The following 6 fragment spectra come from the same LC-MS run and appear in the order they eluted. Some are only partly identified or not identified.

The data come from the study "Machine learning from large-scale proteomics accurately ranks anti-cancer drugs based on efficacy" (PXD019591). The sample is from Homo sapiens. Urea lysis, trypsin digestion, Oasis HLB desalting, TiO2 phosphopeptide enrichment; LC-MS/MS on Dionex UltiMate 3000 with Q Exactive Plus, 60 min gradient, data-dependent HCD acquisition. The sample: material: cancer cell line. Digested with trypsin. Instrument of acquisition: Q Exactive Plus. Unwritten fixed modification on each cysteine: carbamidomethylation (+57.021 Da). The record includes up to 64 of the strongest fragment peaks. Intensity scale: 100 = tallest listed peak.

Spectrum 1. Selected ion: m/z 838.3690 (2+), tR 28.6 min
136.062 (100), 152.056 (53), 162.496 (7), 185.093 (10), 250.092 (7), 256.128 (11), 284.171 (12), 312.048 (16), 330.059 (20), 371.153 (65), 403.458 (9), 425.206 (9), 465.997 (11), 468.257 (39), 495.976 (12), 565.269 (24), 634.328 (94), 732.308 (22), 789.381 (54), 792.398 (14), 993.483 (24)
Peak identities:
284.171 y2
468.257 y4
732.308 y6
185.093 b2
256.128 b3
371.153 b4
634.328 y6-H3PO4
792.398 y8-H3PO4
993.483 y10-H3PO4
789.381 precursor-H3PO4(2+)
Putative peptide: PSADLTNSSAPS(ph)PSHK
Posterior probability: 0.95
Not ruled out: nothing close
Protein match: Serine/threonine-protein kinase MARK2 (MARK2, Q7KZI7)
Order taken from the database: P1-S2, L5-A10, P11-S12, P13-S14, H15-K16

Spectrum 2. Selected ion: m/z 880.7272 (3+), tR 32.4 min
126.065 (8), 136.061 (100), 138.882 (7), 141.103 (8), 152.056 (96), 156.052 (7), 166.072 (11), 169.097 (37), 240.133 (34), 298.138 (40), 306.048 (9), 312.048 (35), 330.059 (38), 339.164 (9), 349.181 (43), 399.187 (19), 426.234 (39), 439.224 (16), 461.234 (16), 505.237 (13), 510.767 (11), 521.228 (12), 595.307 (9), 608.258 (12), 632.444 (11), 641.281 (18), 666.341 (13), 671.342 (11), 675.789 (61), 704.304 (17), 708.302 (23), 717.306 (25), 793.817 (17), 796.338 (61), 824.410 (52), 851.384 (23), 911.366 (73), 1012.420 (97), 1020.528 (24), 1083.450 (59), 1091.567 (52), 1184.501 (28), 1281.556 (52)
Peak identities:
349.181 y3
521.228 y5
608.258 y6
796.338 y8
911.366 y9
1012.420 y10
1083.450 y11
1184.501 y12
1281.556 y13
641.281 y13(2+)
169.097 b2
298.138 b3
426.234 b4
824.410 b8
461.234 b9(2+)
1020.528 b10
510.767 b10(2+)
1091.567 b11
675.789 y14-H3PO4(2+)
141.103 a2
399.187 PAET internal
595.307 PAETPV internal
Putative peptide: PAEKPAETPVATS(ph)PTATDSTSGDSSR
Posterior probability: 0.95
Not ruled out: nothing close
Protein match: UV excision repair protein RAD23 homolog B (RAD23B, P54727)
Order taken from the database: P1-A2, P5-T8, T12-S13, S19-T20, G22-D23, S24-R26

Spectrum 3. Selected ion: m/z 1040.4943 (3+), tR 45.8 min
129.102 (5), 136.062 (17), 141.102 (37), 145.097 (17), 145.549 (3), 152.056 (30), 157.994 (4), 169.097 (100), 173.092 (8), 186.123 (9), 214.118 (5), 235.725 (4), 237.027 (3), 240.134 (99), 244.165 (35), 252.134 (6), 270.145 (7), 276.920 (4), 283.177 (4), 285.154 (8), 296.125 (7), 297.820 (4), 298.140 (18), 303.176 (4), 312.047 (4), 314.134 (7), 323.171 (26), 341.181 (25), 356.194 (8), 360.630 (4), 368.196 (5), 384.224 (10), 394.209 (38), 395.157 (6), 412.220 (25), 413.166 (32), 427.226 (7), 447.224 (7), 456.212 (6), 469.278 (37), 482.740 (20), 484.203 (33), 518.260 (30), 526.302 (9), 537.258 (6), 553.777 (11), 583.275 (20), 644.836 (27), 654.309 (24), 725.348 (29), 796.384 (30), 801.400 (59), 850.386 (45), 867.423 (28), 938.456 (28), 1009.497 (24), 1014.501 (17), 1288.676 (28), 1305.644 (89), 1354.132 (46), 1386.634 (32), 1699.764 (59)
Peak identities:
244.165 y2
469.278 y4
537.258 y9(2+)
1386.634 y12
1699.764 y15
850.386 y15(2+)
173.092 b2
270.145 b3
341.181 b4
412.220 b5
129.102 y1-H2O
1288.676 y12-H3PO4
644.836 y12-H3PO4(2+)
801.400 y15-H3PO4(2+)
1014.501 y21-H3PO4(2+)
1305.644 y27-H3PO4(2+)
252.134 b3-H2O
323.171 b4-H2O
394.209 b5-H2O
145.097 a2
384.224 a5
141.102 AP-CO internal
169.097 AP internal
214.118 AAA internal
240.134 APA internal
285.154 AAAA internal
296.125 PSE-H2O internal
298.140 PAE internal
314.134 PSE internal
413.166 PAED internal
484.203 PAEDA internal
583.275 PAEDAV internal
Putative peptide: TAPAAPAEDAVAAAAAAPSEPSEPSRPS(ph)PQPK
Posterior probability: 0.65
Not ruled out: TAPAAPAEDAVAAAAAAPSEPSEPS(ph)RPSPQPK (0.20); other (0.15)
Protein match: Pleckstrin homology-like domain family A member 2 (PHLDA2, Q53GA4)

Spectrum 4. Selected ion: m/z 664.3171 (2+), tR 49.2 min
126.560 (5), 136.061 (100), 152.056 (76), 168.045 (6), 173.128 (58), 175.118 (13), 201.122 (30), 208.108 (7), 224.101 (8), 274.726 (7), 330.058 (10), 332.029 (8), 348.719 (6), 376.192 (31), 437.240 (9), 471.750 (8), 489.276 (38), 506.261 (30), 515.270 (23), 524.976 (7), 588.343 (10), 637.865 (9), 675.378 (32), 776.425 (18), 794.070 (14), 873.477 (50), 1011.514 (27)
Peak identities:
175.118 y1
376.192 y4
489.276 y5
588.343 y6
675.378 y7
776.425 y8
873.477 y9
437.240 y9(2+)
201.122 b2
471.750 y10-H3PO4(2+)
515.270 y11-H3PO4(2+)
173.128 a2
Putative peptide: SLSS(ph)PTSVLGGSR
Posterior probability: 0.95
Not ruled out: SLS(ph)SPTSVLGGSR (0.05)
Protein match: Pericentrin (PCNT, O95613)
Specificity: one end was not made by the enzyme
Order taken from the database: S1-L2, S3-S4, G10-S12

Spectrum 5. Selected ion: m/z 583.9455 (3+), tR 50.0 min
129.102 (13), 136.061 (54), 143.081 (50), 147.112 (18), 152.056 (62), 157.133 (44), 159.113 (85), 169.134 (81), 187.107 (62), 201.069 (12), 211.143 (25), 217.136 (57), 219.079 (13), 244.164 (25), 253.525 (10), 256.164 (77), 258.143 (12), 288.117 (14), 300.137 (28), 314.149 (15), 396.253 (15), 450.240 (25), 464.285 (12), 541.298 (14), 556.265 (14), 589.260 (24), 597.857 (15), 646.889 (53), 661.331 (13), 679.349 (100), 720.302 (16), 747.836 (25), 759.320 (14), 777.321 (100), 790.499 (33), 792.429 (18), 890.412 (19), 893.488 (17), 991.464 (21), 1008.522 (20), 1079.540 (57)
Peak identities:
147.112 y1
244.164 y2
720.302 y6
777.321 y7
890.412 y8
991.464 y9
589.260 y11(2+)
747.836 y14(2+)
143.081 b2
256.164 b3
129.102 y1-H2O
450.240 y4-H3PO4
679.349 y7-H3PO4
759.320 y7-H2O
792.429 y8-H3PO4
893.488 y9-H3PO4
1008.522 y10-H3PO4
1079.540 y11-H3PO4
661.331 b14-H2O(2+)
159.113 SV-CO internal
187.107 SV internal
201.069 MS-H2O internal
219.079 MS internal
258.143 SVA internal
288.117 ADT internal
Putative peptide: AALMSVADTLGTAHS(ph)PK
Posterior probability: 0.98
Not ruled out: nothing close
Protein match: Probable E3 ubiquitin-protein ligase IRF2BPL (IRF2BPL, Q9H1B7)
Specificity: one end was not made by the enzyme
Order taken from the database: M4-V6, A7-D8, T12-S15

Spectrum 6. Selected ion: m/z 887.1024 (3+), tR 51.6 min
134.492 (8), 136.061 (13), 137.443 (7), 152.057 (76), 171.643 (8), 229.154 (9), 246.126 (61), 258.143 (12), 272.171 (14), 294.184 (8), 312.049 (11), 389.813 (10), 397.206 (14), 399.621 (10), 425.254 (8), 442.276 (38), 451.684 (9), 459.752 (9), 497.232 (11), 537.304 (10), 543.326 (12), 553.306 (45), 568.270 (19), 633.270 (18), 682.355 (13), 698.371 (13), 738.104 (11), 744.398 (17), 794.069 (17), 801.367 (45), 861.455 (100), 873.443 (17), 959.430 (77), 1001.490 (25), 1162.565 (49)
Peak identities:
442.276 y4
543.326 y5
272.171 y5(2+)
744.398 y7
873.443 y8
1001.490 y9
425.254 y4-NH3
Putative peptide: AN(deam)SALTPPKPESGLT(ph)LQESNTPGLR
Posterior probability: 0.60
Not ruled out: other (0.40)